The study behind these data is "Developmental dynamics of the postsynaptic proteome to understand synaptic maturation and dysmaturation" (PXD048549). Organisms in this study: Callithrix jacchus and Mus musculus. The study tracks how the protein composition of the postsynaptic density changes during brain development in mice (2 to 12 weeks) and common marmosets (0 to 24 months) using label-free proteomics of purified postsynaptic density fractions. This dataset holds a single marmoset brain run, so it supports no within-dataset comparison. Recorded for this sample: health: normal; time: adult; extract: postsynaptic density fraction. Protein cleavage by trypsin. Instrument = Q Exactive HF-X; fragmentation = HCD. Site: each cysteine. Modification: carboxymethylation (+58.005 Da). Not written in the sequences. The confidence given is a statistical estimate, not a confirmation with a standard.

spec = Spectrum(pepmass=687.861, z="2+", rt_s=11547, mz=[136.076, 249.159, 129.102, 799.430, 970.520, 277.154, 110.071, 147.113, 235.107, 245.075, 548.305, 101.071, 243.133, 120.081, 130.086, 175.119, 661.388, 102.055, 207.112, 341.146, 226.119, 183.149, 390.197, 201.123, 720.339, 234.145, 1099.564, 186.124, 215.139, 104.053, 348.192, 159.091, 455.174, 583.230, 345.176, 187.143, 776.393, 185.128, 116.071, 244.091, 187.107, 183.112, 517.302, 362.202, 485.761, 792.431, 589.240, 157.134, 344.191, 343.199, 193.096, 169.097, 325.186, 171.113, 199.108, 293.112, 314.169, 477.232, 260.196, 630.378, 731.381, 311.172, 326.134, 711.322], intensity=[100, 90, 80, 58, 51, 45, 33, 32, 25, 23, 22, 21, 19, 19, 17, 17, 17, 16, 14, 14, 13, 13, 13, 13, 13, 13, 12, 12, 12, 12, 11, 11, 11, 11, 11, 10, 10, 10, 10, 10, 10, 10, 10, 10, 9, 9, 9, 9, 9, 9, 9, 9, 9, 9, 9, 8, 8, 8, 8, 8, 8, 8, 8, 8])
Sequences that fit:
  YALEVPAAAVGGEK	probable, 90%
Formula: C62H99N15O20
Intensity explained: 36%
Neutral mass: 1373.707 Da
Stretches of unproven order: Y1-A2, P6-V10
Peak identities: {"y_1": 147.113, "y_4": 390.197, "y_9": 799.430, "b_2": 235.107, "b_3": 348.192, "b_4": 477.232, "b_12": 1099.564, "y_1-H2O": 129.102, "y_1-NH3": 130.086, "a_2": 207.112, "int(GGE)": 244.091, "int(PAAA)": 311.172, "int(ALE)": 314.169, "imm(E)": 102.055, "imm(Y)": 136.076}